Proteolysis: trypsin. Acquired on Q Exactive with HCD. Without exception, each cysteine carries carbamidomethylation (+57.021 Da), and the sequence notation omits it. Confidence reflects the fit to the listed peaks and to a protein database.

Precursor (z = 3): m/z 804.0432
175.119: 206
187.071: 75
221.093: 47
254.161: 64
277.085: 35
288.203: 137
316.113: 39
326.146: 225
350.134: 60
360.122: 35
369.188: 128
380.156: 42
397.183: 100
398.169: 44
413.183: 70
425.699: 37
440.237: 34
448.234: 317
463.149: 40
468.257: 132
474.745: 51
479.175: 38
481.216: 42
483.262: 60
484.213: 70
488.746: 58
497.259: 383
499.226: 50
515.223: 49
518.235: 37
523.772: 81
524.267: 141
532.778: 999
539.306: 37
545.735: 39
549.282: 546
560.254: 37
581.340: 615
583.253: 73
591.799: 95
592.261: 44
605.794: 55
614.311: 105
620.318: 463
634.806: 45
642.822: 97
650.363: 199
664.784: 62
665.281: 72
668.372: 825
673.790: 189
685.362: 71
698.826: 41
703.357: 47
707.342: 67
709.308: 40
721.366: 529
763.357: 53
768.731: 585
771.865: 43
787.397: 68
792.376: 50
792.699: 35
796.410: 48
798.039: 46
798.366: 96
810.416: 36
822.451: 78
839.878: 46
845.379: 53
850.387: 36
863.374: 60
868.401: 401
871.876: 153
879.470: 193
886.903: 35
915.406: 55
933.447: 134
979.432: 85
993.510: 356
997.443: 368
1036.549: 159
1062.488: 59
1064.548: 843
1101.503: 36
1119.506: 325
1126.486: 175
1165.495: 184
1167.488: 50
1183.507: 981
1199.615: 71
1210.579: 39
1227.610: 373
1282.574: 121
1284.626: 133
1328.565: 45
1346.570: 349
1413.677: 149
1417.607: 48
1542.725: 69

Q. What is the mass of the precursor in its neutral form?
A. In daltons, 2409.108, from (m/z − 1.00728) × 3.

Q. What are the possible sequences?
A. RPDVISPGGNAYGEEM(ox)TATCLR
ID confidence: 99%
Alternative assignments: none close

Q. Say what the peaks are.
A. 175.119: y1 | 187.071: int. GE | 221.093: int. YG | 254.161: b2 | 277.085: int. EM(ox) | 288.203: y2 | 316.113: int. GEE | 326.146: int. PGGN | 350.134: int. YGE | 369.188: b3 | 397.183: int. PGGNA | 425.699: y7-H2O²⁺ | 440.237: b9²⁺ | 448.234: y3 | 463.149: int. GEEM(ox) | 468.257: b4 | 479.175: int. YGEE | 488.746: b10-NH3²⁺ | 497.259: b10²⁺ | 499.226: y8²⁺ | 523.772: b11-H2O²⁺ | 524.267: b11-NH3²⁺ | 532.778: b11²⁺ | 549.282: y4 | 581.340: b5 | 583.253: y10-H2O²⁺ | 592.261: y10²⁺ | 605.794: b12-NH3²⁺ | 614.311: b12²⁺ | 620.318: y5 | 642.822: b13²⁺ | 650.363: b6-H2O | 664.784: y11-H2O²⁺ | 665.281: y11-NH3²⁺ | 668.372: b6 | 673.790: y11²⁺ | 698.826: b14-NH3²⁺ | 703.357: y6-H2O | 707.342: b14²⁺ | 709.308: y12²⁺ | 721.366: y6 | 771.865: b15²⁺ | 798.039: precursor-H2O³⁺ | 798.366: precursor-NH3³⁺ | 822.451: b8 | 839.878: y16-CH4SO²⁺ | 845.379: b16²⁺ | 850.387: y7-H2O | 868.401: y7 | 871.876: y16²⁺ | 879.470: b9 | 886.903: b17-H2O²⁺ | 933.447: y8-CH4SO | 979.432: y8-H2O | 993.510: b10 | 997.443: y8 | 1036.549: a11 | 1062.488: y9-CH4SO | 1064.548: b11 | 1119.506: y10-CH4SO | 1126.486: y9 | 1165.495: y10-H2O | 1183.507: y10 | 1199.615: a12 | 1210.579: b12-NH3 | 1227.610: b12 | 1282.574: y11-CH4SO | 1284.626: b13 | 1328.565: y11-H2O | 1346.570: y11 | 1413.677: b14 | 1417.607: y12 | 1542.725: b15

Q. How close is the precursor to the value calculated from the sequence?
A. Since the calculated m/z is 804.0424, the error works out to +1.0 ppm.

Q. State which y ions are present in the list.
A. y1, y2, y3, y4, y5, y6, y7, y8, y9, y10, y11, y12 and y16.

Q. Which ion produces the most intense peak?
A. The peak at m/z 532.778 is b11²⁺: the first 11 residues (RPDVISPGGNA), charge 2+.